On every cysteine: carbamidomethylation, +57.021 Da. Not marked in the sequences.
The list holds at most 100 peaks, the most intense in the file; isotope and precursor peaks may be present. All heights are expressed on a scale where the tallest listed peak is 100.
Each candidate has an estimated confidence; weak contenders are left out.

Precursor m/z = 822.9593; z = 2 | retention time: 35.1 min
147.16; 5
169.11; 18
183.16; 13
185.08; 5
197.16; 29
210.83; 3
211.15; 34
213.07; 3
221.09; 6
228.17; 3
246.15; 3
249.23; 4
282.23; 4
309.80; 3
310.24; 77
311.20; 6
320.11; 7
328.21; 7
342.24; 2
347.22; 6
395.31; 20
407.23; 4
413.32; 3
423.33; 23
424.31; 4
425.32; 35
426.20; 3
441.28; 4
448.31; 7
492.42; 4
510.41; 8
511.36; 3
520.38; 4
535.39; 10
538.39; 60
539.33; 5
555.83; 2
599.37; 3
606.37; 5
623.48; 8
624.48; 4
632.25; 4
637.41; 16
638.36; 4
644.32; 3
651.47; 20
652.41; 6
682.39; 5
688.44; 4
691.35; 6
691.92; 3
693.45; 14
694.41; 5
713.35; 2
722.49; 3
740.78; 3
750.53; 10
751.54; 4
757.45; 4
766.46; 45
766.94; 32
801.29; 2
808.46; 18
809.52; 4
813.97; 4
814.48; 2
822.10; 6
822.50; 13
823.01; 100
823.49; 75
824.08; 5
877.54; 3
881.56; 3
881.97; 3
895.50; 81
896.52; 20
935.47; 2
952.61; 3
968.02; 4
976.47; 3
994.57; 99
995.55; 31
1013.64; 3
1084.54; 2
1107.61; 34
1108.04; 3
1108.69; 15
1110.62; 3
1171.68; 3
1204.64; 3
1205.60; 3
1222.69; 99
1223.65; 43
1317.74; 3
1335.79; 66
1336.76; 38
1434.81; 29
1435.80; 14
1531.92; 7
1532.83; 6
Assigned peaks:
y1 +K: 147.16
y2 +V: 246.15
y3 +T: 347.22
y4 +T: 448.31
y5 +S: 535.39
y6 +A: 606.37
y7 +S: 693.45
y8 +D: 808.46
y9 +S: 895.50
y10 +V: 994.57
y11 +I: 1107.61
y12 +D: 1222.69
y13 +I: 1335.79
y14 +V: 1434.81
y15 +P: 1531.92
y15 2+: 766.46
b2 +IP: 211.15
b3 +V: 310.24
b4 +I: 423.33
b5 +D: 538.39
b6 +I: 651.47
b7 +V: 750.53
b9 +SD: 952.61
b11 +SA: 1110.62
y2-H2O: 228.17
y9-H2O: 877.54
y10-H2O: 976.47
y12-H2O: 1204.64
y13-H2O: 1317.74
b5-H2O: 520.38
a2: 183.16
a3: 282.23
a4: 395.31
a5: 510.41
a6: 623.48
a7: 722.49
parent-H2O 2+: 813.97
b4 isotope: 424.31
b5 isotope: 539.33
b6 isotope: 652.41
y7 isotope: 694.41
b7 isotope: 751.54
y9 isotope: 896.52
y10 isotope: 995.55
y12 isotope: 1223.65
y13 isotope: 1336.76
y14 isotope: 1435.80
y15 isotope: 1532.83
Interpretation: IPVIDIVSDSASTTVK (prob. 99%)
Chemical formula: C72H125N17O26 | Calculated mass: 1643.8982 Da | Precursor error: +3.6 ppm | Share of listed intensity explained: 67% | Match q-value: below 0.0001 | Organism: Nitrosopumilus maritimus

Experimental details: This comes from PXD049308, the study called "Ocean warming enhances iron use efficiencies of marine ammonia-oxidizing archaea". Sample: Nitrosopumilus maritimus SCM1. Recorded for this sample: strain: SCM1; material: whole cells; medium: trace metal clean medium with 1 mM ammonia. Digestion: trypsin. MS/MS acquired on Orbitrap Fusion. Low-resolution MS/MS; allow 0.5 m/z on fragment masses.